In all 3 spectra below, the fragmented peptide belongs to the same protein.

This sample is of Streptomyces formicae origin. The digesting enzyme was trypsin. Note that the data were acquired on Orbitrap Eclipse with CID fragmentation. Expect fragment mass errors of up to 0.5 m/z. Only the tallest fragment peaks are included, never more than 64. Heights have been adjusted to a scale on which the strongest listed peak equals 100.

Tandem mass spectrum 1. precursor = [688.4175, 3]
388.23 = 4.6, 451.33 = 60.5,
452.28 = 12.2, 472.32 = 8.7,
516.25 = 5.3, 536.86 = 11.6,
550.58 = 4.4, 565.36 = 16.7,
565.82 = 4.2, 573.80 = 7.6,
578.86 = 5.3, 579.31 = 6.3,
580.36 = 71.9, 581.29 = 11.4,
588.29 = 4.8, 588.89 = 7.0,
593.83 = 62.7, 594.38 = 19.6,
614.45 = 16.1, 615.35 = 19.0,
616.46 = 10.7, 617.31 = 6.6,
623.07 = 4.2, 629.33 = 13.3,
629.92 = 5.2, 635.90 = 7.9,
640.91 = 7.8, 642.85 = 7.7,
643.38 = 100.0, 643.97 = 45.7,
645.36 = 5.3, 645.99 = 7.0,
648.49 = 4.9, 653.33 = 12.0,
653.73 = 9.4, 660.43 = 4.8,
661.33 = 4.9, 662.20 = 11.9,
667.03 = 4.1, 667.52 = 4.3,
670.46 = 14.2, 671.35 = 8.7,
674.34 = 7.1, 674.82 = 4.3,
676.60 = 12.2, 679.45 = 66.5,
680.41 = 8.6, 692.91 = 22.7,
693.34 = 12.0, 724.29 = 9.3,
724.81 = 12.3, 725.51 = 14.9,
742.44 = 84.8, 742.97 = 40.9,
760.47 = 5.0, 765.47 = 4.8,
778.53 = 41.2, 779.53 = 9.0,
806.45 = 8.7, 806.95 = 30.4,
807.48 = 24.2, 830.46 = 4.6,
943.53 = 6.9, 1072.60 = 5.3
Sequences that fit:
#1 [TMTpro]-IAVNAGLEGGVVVEK[TMTpro] (prob. 99%)
What each peak is: {"451.33": "y1", "580.36": "y2", "679.45": "y3", "778.53": "y4", "645.99": "y10^2", "588.29": "b3", "830.46": "b6", "943.53": "b7", "472.32": "b7^2", "1072.60": "b8", "536.86": "b8^2", "565.36": "b9^2", "593.83": "b10^2", "643.38": "b11^2", "692.91": "b12^2", "742.44": "b13^2", "806.95": "b14^2", "760.47": "y4-H2O", "452.28": "y1 isotope", "581.29": "y2 isotope", "680.41": "y3 isotope", "779.53": "y4 isotope"}

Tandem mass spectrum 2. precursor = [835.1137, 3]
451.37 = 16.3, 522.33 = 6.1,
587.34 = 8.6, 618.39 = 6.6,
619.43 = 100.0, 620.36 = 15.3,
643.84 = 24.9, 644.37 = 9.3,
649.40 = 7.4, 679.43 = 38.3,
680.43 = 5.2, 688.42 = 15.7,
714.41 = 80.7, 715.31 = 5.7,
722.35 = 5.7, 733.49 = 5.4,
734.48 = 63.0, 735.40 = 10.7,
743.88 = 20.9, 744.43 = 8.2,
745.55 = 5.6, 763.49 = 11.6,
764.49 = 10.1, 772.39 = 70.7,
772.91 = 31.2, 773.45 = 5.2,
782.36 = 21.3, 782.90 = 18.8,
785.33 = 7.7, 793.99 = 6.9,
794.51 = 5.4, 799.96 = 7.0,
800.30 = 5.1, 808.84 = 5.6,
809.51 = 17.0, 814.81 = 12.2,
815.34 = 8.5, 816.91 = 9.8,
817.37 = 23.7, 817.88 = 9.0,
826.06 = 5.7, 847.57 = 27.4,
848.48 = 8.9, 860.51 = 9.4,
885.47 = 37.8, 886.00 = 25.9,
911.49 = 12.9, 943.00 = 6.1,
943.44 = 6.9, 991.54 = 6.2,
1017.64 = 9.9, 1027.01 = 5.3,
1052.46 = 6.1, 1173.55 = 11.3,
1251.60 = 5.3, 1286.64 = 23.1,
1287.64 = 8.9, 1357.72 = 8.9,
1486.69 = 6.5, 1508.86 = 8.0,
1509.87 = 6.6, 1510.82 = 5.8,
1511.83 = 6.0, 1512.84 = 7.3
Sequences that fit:
#1 [TMTpro]-ASGEYVDM[Oxidation]IAEGILDPAK[TMTpro] (prob. 99%)
What each peak is: {"451.37": "y1", "522.33": "y2", "619.43": "y3", "734.48": "y4", "847.57": "y5", "1017.64": "y7", "649.40": "b4", "911.49": "b6", "1173.55": "b8", "587.34": "b8^2", "1286.64": "b9", "643.84": "b9^2", "1357.72": "b10", "679.43": "b10^2", "1486.69": "b11", "743.88": "b11^2", "772.39": "b12^2", "885.47": "b14^2", "943.00": "b15^2", "991.54": "b16^2", "1027.01": "b17^2", "794.51": "b5-H2O", "763.49": "b12-H2O^2", "620.36": "y3 isotope", "735.40": "y4 isotope", "848.48": "y5 isotope", "1287.64": "b9 isotope"}

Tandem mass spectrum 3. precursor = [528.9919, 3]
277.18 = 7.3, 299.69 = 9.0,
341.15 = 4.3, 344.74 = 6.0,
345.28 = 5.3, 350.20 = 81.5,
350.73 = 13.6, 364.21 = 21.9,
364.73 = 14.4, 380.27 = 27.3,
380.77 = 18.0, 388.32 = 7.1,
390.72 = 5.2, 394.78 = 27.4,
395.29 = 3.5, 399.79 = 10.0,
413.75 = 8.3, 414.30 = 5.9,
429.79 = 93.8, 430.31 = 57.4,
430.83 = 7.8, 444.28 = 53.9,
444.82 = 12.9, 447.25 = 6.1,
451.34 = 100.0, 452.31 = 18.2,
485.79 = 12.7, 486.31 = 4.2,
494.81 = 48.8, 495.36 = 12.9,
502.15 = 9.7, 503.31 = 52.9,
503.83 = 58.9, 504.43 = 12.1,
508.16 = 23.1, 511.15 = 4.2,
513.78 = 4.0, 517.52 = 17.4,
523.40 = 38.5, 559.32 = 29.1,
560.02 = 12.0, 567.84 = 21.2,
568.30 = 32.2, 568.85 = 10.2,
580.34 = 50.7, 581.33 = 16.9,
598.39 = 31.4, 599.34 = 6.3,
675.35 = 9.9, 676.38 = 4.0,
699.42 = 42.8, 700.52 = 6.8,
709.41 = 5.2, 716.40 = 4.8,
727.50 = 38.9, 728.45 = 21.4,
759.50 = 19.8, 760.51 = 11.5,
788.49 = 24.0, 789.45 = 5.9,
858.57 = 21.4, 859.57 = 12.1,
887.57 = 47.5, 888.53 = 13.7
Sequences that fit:
#1 [TMTpro]-IQAAAVFEK[TMTpro] (prob. 99%)
What each peak is: {"451.34": "y1", "580.34": "y2", "727.50": "y3", "364.21": "y3^2", "413.75": "y4^2", "344.74": "b4^2", "759.50": "b5", "380.27": "b5^2", "858.57": "b6", "429.79": "b6^2", "503.31": "b7^2", "568.30": "b8^2", "709.41": "y3-H2O", "523.40": "prec-H2O^3", "452.31": "y1 isotope", "581.33": "y2 isotope", "728.45": "y3 isotope", "760.51": "b5 isotope", "859.57": "b6 isotope"}

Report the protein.
Chaperonin GroEL (groEL, A0A291QB28).

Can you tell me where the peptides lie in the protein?
IQAAAVFEK (418-426), IAVNAGLEGGVVVEK (451-465), ASGEYVDMIAEGILDPAK (478-495).

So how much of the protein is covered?
The covered part amounts to 42 of 541 residues (8%).